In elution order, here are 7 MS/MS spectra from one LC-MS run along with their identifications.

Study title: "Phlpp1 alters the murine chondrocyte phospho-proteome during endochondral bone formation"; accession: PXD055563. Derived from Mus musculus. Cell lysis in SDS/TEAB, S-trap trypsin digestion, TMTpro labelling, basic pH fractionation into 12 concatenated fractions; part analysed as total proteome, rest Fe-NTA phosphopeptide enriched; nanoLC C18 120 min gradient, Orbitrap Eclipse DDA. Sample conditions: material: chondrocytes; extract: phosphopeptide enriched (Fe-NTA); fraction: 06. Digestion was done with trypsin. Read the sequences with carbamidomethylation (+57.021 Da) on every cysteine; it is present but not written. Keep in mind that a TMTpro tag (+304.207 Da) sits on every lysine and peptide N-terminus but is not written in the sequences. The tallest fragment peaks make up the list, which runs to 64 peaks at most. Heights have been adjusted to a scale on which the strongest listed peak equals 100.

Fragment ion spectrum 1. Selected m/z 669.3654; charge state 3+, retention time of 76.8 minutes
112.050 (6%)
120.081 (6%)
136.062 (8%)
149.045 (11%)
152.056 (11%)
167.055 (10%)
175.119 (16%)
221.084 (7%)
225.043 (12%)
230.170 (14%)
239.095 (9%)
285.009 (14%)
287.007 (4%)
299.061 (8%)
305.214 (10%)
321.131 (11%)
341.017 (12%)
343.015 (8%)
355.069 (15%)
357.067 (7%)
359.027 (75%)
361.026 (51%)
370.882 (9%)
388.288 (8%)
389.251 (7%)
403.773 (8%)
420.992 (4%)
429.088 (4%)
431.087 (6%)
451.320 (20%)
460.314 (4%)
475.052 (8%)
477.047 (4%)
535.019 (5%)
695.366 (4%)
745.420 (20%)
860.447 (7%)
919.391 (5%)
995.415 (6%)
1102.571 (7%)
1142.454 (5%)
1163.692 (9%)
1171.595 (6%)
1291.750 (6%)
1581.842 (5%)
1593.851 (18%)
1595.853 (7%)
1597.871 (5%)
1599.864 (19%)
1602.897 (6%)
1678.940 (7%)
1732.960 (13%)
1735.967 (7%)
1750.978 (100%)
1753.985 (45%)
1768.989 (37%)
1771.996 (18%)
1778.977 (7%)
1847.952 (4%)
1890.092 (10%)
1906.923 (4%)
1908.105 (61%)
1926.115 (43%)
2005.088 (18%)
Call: KS[+79.9663]LEDQVETLR
Confidence in the match: 0.90
Backbone bonds with an ion: 6 of 10; Order not fixed by the main ion series: K1-S2, L3-E4, V7-E8, T9-L10
Marked peaks:
112.050 (6%) (n/a)
120.081 (6%) (n/a)
136.062 (8%) (n/a)
149.045 (11%) (n/a)
152.056 (11%) (n/a)
167.055 (10%) (n/a)
175.119 (16%) (y1)
221.084 (7%) (n/a)
225.043 (12%) (n/a)
230.170 (14%) (n/a)
239.095 (9%) (n/a)
285.009 (14%) (n/a)
287.007 (4%) (n/a)
299.061 (8%) (n/a)
305.214 (10%) (intact tag)
321.131 (11%) (n/a)
341.017 (12%) (n/a)
343.015 (8%) (n/a)
355.069 (15%) (n/a)
357.067 (7%) (n/a)
359.027 (75%) (n/a)
361.026 (51%) (n/a)
370.882 (9%) (n/a)
388.288 (8%) (n/a)
389.251 (7%) (y3)
403.773 (8%) (b2-H3PO4 2+)
420.992 (4%) (n/a)
429.088 (4%) (n/a)
431.087 (6%) (n/a)
451.320 (20%) (n/a)
460.314 (4%) (b3-H3PO4 2+)
475.052 (8%) (n/a)
477.047 (4%) (n/a)
535.019 (5%) (n/a)
695.366 (4%) (b6 2+)
745.420 (20%) (y6)
860.447 (7%) (y7)
919.391 (5%) (n/a)
995.415 (6%) (n/a)
1102.571 (7%) (y9)
1142.454 (5%) (n/a)
1163.692 (9%) (b5-H3PO4)
1171.595 (6%) (y10-H3PO4)
1291.750 (6%) (b6-H3PO4)
1581.842 (5%) (n/a)
1593.851 (18%) (n/a)
1595.853 (7%) (n/a)
1597.871 (5%) (n/a)
1599.864 (19%) (n/a)
1602.897 (6%) (n/a)
1678.940 (7%) (n/a)
1732.960 (13%) (n/a)
1735.967 (7%) (n/a)
1750.978 (100%) (n/a)
1753.985 (45%) (n/a)
1768.989 (37%) (n/a)
1771.996 (18%) (n/a)
1778.977 (7%) (n/a)
1847.952 (4%) (n/a)
1890.092 (10%) (n/a)
1906.923 (4%) (n/a)
1908.105 (61%) (n/a)
1926.115 (43%) (n/a)
2005.088 (18%) (n/a)

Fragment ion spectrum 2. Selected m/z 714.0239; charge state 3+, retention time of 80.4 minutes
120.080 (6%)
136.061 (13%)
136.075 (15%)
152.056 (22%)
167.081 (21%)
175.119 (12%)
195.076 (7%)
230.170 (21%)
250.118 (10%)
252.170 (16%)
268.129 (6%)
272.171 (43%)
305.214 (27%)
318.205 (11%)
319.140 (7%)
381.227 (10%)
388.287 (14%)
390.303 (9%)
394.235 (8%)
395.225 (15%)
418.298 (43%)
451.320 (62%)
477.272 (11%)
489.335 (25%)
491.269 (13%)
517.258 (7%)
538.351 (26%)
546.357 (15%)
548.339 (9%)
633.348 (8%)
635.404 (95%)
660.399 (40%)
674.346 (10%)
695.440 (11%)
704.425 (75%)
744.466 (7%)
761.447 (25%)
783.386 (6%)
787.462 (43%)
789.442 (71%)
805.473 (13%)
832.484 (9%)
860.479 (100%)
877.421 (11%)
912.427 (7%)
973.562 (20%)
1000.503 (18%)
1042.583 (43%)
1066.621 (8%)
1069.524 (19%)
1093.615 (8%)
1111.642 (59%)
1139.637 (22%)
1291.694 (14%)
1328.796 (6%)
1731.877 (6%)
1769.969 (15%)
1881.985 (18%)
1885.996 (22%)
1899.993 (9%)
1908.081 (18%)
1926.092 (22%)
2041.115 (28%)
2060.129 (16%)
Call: LAGNEALS[+79.9663]PTS[+79.9663]PSK
Confidence in the match: 0.98
Backbone bonds with an ion: 11 of 13; Order not fixed by the main ion series: P9-S11
Marked peaks:
120.080 (6%) (n/a)
136.061 (13%) (n/a)
136.075 (15%) (n/a)
152.056 (22%) (n/a)
167.081 (21%) (n/a)
175.119 (12%) (n/a)
195.076 (7%) (n/a)
230.170 (21%) (n/a)
250.118 (10%) (n/a)
252.170 (16%) (n/a)
268.129 (6%) (n/a)
272.171 (43%) (n/a)
305.214 (27%) (intact tag)
318.205 (11%) (y3 2+)
319.140 (7%) (n/a)
381.227 (10%) (n/a)
388.287 (14%) (n/a)
390.303 (9%) (a1)
394.235 (8%) (n/a)
395.225 (15%) (n/a)
418.298 (43%) (b1)
451.320 (62%) (y1)
477.272 (11%) (n/a)
489.335 (25%) (b2)
491.269 (13%) (n/a)
517.258 (7%) (n/a)
538.351 (26%) (y2)
546.357 (15%) (b3)
548.339 (9%) (n/a)
633.348 (8%) (n/a)
635.404 (95%) (y3)
660.399 (40%) (b4)
674.346 (10%) (n/a)
695.440 (11%) (n/a)
704.425 (75%) (y4-H3PO4)
744.466 (7%) (n/a)
761.447 (25%) (a5)
783.386 (6%) (n/a)
787.462 (43%) (n/a)
789.442 (71%) (b5)
805.473 (13%) (y5-H3PO4)
832.484 (9%) (a6)
860.479 (100%) (b6)
877.421 (11%) (n/a)
912.427 (7%) (n/a)
973.562 (20%) (b7)
1000.503 (18%) (y6)
1042.583 (43%) (b8-H3PO4)
1066.621 (8%) (n/a)
1069.524 (19%) (y7-H3PO4)
1093.615 (8%) (n/a)
1111.642 (59%) (n/a)
1139.637 (22%) (b9-H3PO4)
1291.694 (14%) (n/a)
1328.796 (6%) (n/a)
1731.877 (6%) (n/a)
1769.969 (15%) (n/a)
1881.985 (18%) (n/a)
1885.996 (22%) (n/a)
1899.993 (9%) (n/a)
1908.081 (18%) (n/a)
1926.092 (22%) (n/a)
2041.115 (28%) (n/a)
2060.129 (16%) (n/a)

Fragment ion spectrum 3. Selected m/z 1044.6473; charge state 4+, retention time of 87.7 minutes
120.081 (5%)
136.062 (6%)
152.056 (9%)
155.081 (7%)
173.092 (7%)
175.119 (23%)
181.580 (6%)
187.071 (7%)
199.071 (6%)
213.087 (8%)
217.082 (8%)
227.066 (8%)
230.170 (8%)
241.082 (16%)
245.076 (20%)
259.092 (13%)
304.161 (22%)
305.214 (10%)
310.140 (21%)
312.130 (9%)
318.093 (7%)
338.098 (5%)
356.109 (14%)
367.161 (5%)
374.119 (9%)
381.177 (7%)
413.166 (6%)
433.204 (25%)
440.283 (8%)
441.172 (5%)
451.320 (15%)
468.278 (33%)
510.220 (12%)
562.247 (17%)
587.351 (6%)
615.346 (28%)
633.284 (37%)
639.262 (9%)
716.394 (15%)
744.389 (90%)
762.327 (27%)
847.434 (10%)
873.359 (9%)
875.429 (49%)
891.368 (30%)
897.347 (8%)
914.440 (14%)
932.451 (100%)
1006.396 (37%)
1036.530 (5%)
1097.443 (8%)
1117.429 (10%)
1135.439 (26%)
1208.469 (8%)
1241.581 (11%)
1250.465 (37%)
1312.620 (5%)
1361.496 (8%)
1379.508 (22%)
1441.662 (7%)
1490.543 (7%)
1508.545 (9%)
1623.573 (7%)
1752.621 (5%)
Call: YFEMGPPDAEEEEGS[+79.9663]GQGEEDEEDEDEEAEEER
Confidence in the match: 0.99
Backbone bonds with an ion: 22 of 32; Order not fixed by the main ion series: P6-D8, E11-E19
Marked peaks:
120.081 (5%) (immonium F)
136.062 (6%) (n/a)
152.056 (9%) (n/a)
155.081 (7%) (int GP)
173.092 (7%) (n/a)
175.119 (23%) (y1)
181.580 (6%) (n/a)
187.071 (7%) (int DA)
199.071 (6%) (n/a)
213.087 (8%) (int PD)
217.082 (8%) (int ED-CO)
227.066 (8%) (int ED-H2O)
230.170 (8%) (n/a)
241.082 (16%) (int EE-H2O)
245.076 (20%) (int ED)
259.092 (13%) (int EE)
304.161 (22%) (y2)
305.214 (10%) (intact tag)
310.140 (21%) (int PPD)
312.130 (9%) (n/a)
318.093 (7%) (n/a)
338.098 (5%) (n/a)
356.109 (14%) (int EED-H2O)
367.161 (5%) (int GPPD)
374.119 (9%) (int EED)
381.177 (7%) (int PPDA)
413.166 (6%) (int PDAE)
433.204 (25%) (y3)
440.283 (8%) (a1)
441.172 (5%) (n/a)
451.320 (15%) (n/a)
468.278 (33%) (b1)
510.220 (12%) (int PPDAE)
562.247 (17%) (y4)
587.351 (6%) (a2)
615.346 (28%) (b2)
633.284 (37%) (y5)
639.262 (9%) (int PPDAEE)
716.394 (15%) (a3)
744.389 (90%) (b3)
762.327 (27%) (y6)
847.434 (10%) (a4)
873.359 (9%) (y7-H2O)
875.429 (49%) (b4)
891.368 (30%) (y7)
897.347 (8%) (n/a)
914.440 (14%) (b5-H2O)
932.451 (100%) (b5)
1006.396 (37%) (y8)
1036.530 (5%) (n/a)
1097.443 (8%) (n/a)
1117.429 (10%) (y9-H2O)
1135.439 (26%) (y9)
1208.469 (8%) (n/a)
1241.581 (11%) (b8)
1250.465 (37%) (y10)
1312.620 (5%) (b9)
1361.496 (8%) (y11-H2O)
1379.508 (22%) (y11)
1441.662 (7%) (b10)
1490.543 (7%) (y12-H2O)
1508.545 (9%) (y12)
1623.573 (7%) (y13)
1752.621 (5%) (y14)

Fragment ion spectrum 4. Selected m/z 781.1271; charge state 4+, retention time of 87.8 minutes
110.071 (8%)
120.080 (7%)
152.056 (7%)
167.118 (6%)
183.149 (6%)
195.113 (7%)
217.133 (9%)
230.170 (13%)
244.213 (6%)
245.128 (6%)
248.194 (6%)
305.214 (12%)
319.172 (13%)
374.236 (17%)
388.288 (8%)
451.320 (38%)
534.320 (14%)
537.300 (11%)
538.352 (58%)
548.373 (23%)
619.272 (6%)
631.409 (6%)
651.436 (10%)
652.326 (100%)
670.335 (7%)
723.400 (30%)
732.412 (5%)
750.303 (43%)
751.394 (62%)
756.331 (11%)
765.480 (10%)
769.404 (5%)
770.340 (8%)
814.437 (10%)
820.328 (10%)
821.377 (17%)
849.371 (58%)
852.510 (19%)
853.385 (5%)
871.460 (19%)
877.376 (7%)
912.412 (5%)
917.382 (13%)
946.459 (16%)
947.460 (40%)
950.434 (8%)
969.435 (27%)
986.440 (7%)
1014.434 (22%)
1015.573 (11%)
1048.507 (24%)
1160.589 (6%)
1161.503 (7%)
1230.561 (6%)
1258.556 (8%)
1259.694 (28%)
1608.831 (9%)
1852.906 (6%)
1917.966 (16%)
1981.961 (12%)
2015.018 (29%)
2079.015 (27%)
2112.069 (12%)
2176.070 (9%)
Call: S[+79.9663]YDVPPPPM[+15.9949]EPDHPFYSNISK
Confidence in the match: 0.99
Backbone bonds with an ion: 13 of 20; Order not fixed by the main ion series: S1-D3, P8-E10, P11-H13, P14-F15
Marked peaks:
110.071 (8%) (immonium H)
120.080 (7%) (immonium F)
152.056 (7%) (n/a)
167.118 (6%) (int PP-CO)
183.149 (6%) (n/a)
195.113 (7%) (int PP)
217.133 (9%) (int PF-CO)
230.170 (13%) (n/a)
244.213 (6%) (n/a)
245.128 (6%) (int PF)
248.194 (6%) (n/a)
305.214 (12%) (intact tag)
319.172 (13%) (n/a)
374.236 (17%) (y4-H2O 2+)
388.288 (8%) (n/a)
451.320 (38%) (y1)
534.320 (14%) (n/a)
537.300 (11%) (b2-H3PO4)
538.352 (58%) (y2)
548.373 (23%) (n/a)
619.272 (6%) (n/a)
631.409 (6%) (n/a)
651.436 (10%) (y3)
652.326 (100%) (b3-H3PO4)
670.335 (7%) (n/a)
723.400 (30%) (n/a)
732.412 (5%) (n/a)
750.303 (43%) (b3)
751.394 (62%) (b4-H3PO4)
756.331 (11%) (n/a)
765.480 (10%) (y4)
769.404 (5%) (n/a)
770.340 (8%) (n/a)
814.437 (10%) (n/a)
820.328 (10%) (n/a)
821.377 (17%) (a4)
849.371 (58%) (b4)
852.510 (19%) (y5)
853.385 (5%) (n/a)
871.460 (19%) (n/a)
877.376 (7%) (n/a)
912.412 (5%) (n/a)
917.382 (13%) (n/a)
946.459 (16%) (n/a)
947.460 (40%) (n/a)
950.434 (8%) (n/a)
969.435 (27%) (n/a)
986.440 (7%) (n/a)
1014.434 (22%) (n/a)
1015.573 (11%) (y6)
1048.507 (24%) (n/a)
1160.589 (6%) (n/a)
1161.503 (7%) (n/a)
1230.561 (6%) (n/a)
1258.556 (8%) (n/a)
1259.694 (28%) (y8)
1608.831 (9%) (y11)
1852.906 (6%) (n/a)
1917.966 (16%) (y14-CH4SO)
1981.961 (12%) (y14)
2015.018 (29%) (y15-CH4SO)
2079.015 (27%) (y15)
2112.069 (12%) (y16-CH4SO)
2176.070 (9%) (y16)

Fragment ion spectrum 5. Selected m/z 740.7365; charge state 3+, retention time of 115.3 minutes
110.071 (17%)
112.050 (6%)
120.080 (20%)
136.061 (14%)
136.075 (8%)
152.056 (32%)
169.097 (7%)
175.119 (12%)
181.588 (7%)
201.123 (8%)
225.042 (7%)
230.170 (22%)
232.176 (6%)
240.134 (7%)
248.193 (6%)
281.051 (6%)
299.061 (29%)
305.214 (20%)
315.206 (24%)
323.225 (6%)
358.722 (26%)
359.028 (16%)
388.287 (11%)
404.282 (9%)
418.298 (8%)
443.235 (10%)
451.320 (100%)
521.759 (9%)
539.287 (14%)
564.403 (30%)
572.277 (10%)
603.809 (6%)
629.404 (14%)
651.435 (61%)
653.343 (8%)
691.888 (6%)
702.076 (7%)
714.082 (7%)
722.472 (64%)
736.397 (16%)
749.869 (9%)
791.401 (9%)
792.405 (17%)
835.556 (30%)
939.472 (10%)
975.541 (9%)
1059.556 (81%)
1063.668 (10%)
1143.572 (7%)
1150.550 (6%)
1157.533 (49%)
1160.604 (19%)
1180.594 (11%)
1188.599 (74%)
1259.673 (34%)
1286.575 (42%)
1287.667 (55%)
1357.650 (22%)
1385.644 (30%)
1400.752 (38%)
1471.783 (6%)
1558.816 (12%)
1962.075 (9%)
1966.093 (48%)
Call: RVS[+79.9663]SPMDEVLASLK
Confidence in the match: 0.90
Runners-up: RVSS[+79.9663]PMDEVLASLK (confidence 0.10)
Backbone bonds with an ion: 8 of 13; Order not fixed by the main ion series: R1-M6
Marked peaks, assuming the first:
110.071 (17%) (n/a)
112.050 (6%) (n/a)
120.080 (20%) (n/a)
136.061 (14%) (n/a)
136.075 (8%) (n/a)
152.056 (32%) (n/a)
169.097 (7%) (n/a)
175.119 (12%) (n/a)
181.588 (7%) (n/a)
201.123 (8%) (int SL)
225.042 (7%) (n/a)
230.170 (22%) (n/a)
232.176 (6%) (n/a)
240.134 (7%) (n/a)
248.193 (6%) (n/a)
281.051 (6%) (n/a)
299.061 (29%) (n/a)
305.214 (20%) (intact tag)
315.206 (24%) (b3-H3PO4 2+)
323.225 (6%) (n/a)
358.722 (26%) (b4-H3PO4 2+)
359.028 (16%) (n/a)
388.287 (11%) (n/a)
404.282 (9%) (n/a)
418.298 (8%) (n/a)
443.235 (10%) (n/a)
451.320 (100%) (y1)
521.759 (9%) (b6 2+)
539.287 (14%) (n/a)
564.403 (30%) (y2)
572.277 (10%) (n/a)
603.809 (6%) (n/a)
629.404 (14%) (b3-H3PO4)
651.435 (61%) (y3)
653.343 (8%) (n/a)
691.888 (6%) (n/a)
702.076 (7%) (n/a)
714.082 (7%) (n/a)
722.472 (64%) (y4)
736.397 (16%) (b11-H3PO4 2+)
749.869 (9%) (b10 2+)
791.401 (9%) (n/a)
792.405 (17%) (n/a)
835.556 (30%) (y5)
939.472 (10%) (n/a)
975.541 (9%) (n/a)
1059.556 (81%) (b7-H3PO4)
1063.668 (10%) (y7)
1143.572 (7%) (n/a)
1150.550 (6%) (n/a)
1157.533 (49%) (b7)
1160.604 (19%) (n/a)
1180.594 (11%) (n/a)
1188.599 (74%) (b8-H3PO4)
1259.673 (34%) (n/a)
1286.575 (42%) (b8)
1287.667 (55%) (b9-H3PO4)
1357.650 (22%) (a9)
1385.644 (30%) (b9)
1400.752 (38%) (b10-H3PO4)
1471.783 (6%) (b11-H3PO4)
1558.816 (12%) (b12-H3PO4)
1962.075 (9%) (n/a)
1966.093 (48%) (n/a)

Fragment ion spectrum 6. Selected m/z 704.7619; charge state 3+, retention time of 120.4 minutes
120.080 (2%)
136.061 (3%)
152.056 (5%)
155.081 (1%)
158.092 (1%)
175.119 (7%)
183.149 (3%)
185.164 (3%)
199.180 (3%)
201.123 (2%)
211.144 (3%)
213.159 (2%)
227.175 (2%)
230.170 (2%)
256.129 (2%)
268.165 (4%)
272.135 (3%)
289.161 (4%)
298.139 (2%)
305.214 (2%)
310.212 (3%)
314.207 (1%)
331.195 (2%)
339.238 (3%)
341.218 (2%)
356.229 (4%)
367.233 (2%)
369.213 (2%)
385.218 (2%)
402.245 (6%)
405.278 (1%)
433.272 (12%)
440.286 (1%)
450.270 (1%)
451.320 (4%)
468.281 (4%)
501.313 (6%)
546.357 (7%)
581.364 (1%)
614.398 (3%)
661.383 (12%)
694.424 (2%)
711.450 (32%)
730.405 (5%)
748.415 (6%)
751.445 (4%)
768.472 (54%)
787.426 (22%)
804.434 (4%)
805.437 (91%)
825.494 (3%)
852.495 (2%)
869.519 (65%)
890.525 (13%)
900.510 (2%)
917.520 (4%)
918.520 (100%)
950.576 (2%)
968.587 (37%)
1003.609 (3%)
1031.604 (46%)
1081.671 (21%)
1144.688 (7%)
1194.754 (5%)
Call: QLDSGLLLVTGPLVINR
Confidence in the match: 0.99
Backbone bonds with an ion: 16 of 16; Order not fixed by the main ion series: none
Marked peaks:
120.080 (2%) (n/a)
136.061 (3%) (n/a)
152.056 (5%) (n/a)
155.081 (1%) (int GP)
158.092 (1%) (y1-NH3)
175.119 (7%) (y1)
183.149 (3%) (int PL-CO)
185.164 (3%) (int LV-CO)
199.180 (3%) (int LL-CO)
201.123 (2%) (int VT)
211.144 (3%) (int PL)
213.159 (2%) (int LV)
227.175 (2%) (int LL)
230.170 (2%) (n/a)
256.129 (2%) (int TGP)
268.165 (4%) (int GPL)
272.135 (3%) (y2-NH3)
289.161 (4%) (y2)
298.139 (2%) (n/a)
305.214 (2%) (intact tag)
310.212 (3%) (int PLV)
314.207 (1%) (int LVT)
331.195 (2%) (n/a)
339.238 (3%) (n/a)
341.218 (2%) (n/a)
356.229 (4%) (y6 2+)
367.233 (2%) (int GPLV)
369.213 (2%) (int TGPL)
385.218 (2%) (y3-NH3)
402.245 (6%) (y3)
405.278 (1%) (a1)
433.272 (12%) (b1)
440.286 (1%) (int LVIN)
450.270 (1%) (n/a)
451.320 (4%) (n/a)
468.281 (4%) (n/a)
501.313 (6%) (y4)
546.357 (7%) (b2)
581.364 (1%) (n/a)
614.398 (3%) (y5)
661.383 (12%) (b3)
694.424 (2%) (y6-NH3)
711.450 (32%) (y6)
730.405 (5%) (b4-H2O)
748.415 (6%) (b4)
751.445 (4%) (y7-NH3)
768.472 (54%) (y7)
787.426 (22%) (b5-H2O)
804.434 (4%) (n/a)
805.437 (91%) (b5)
825.494 (3%) (n/a)
852.495 (2%) (y8-NH3)
869.519 (65%) (y8)
890.525 (13%) (a6)
900.510 (2%) (b6-H2O)
917.520 (4%) (n/a)
918.520 (100%) (b6)
950.576 (2%) (y9-H2O)
968.587 (37%) (y9)
1003.609 (3%) (a7)
1031.604 (46%) (b7)
1081.671 (21%) (y10)
1144.688 (7%) (b8)
1194.754 (5%) (y11)

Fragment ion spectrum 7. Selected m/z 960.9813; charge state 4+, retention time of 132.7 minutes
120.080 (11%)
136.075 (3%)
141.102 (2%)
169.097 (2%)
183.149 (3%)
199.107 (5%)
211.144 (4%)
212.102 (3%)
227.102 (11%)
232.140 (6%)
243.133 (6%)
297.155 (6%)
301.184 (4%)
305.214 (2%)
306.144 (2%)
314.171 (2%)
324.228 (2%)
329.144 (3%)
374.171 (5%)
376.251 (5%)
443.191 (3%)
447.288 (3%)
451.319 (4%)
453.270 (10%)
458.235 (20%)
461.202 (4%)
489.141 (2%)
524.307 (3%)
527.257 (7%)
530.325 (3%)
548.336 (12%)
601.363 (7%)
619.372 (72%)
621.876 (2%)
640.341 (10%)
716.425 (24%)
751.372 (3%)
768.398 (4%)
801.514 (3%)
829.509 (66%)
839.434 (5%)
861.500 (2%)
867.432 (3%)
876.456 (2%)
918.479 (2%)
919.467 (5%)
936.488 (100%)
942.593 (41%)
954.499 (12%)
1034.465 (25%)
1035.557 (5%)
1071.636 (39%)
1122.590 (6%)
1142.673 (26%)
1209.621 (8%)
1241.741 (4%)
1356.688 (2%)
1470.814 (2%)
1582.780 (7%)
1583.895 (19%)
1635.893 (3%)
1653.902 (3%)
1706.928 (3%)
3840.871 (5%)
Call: AATAPLLEAVDNLSAFASNPEFSSVPAQIS[+79.9663]PEGR
Confidence in the match: 0.99
Backbone bonds with an ion: 15 of 33; Order not fixed by the main ion series: D11-N12, S14-V25, P26-S30, P31-E32, G33-R34
Marked peaks:
120.080 (11%) (immonium F)
136.075 (3%) (n/a)
141.102 (2%) (int AP-CO)
169.097 (2%) (int AP)
183.149 (3%) (int PL-CO)
199.107 (5%) (int PE-CO)
211.144 (4%) (int PL)
212.102 (3%) (int NP)
227.102 (11%) (int PE)
232.140 (6%) (y2)
243.133 (6%) (int LE)
297.155 (6%) (int PAQ)
301.184 (4%) (n/a)
305.214 (2%) (intact tag)
306.144 (2%) (int SAF)
314.171 (2%) (int LEA)
324.228 (2%) (int PLL)
329.144 (3%) (int VDN)
374.171 (5%) (int PEF)
376.251 (5%) (b1)
443.191 (3%) (n/a)
447.288 (3%) (b2)
451.319 (4%) (n/a)
453.270 (10%) (int PLLE)
458.235 (20%) (y4)
461.202 (4%) (int PEFS)
489.141 (2%) (n/a)
524.307 (3%) (int PLLEA)
527.257 (7%) (y5-H3PO4)
530.325 (3%) (b3-H2O)
548.336 (12%) (b3)
601.363 (7%) (b4-H2O)
619.372 (72%) (b4)
621.876 (2%) (n/a)
640.341 (10%) (y6-H3PO4)
716.425 (24%) (b5)
751.372 (3%) (n/a)
768.398 (4%) (y7-H3PO4)
801.514 (3%) (a6)
829.509 (66%) (b6)
839.434 (5%) (y8-H3PO4)
861.500 (2%) (n/a)
867.432 (3%) (n/a)
876.456 (2%) (n/a)
918.479 (2%) (n/a)
919.467 (5%) (n/a)
936.488 (100%) (parent-H3PO4 4+)
942.593 (41%) (b7)
954.499 (12%) (n/a)
1034.465 (25%) (y9)
1035.557 (5%) (y10-H3PO4)
1071.636 (39%) (b8)
1122.590 (6%) (y11-H3PO4)
1142.673 (26%) (b9)
1209.621 (8%) (y12-H3PO4)
1241.741 (4%) (b10)
1356.688 (2%) (y13-H3PO4)
1470.814 (2%) (b12)
1582.780 (7%) (y15-H3PO4)
1583.895 (19%) (b13)
1635.893 (3%) (n/a)
1653.902 (3%) (b14-NH3)
1706.928 (3%) (n/a)
3840.871 (5%) (n/a)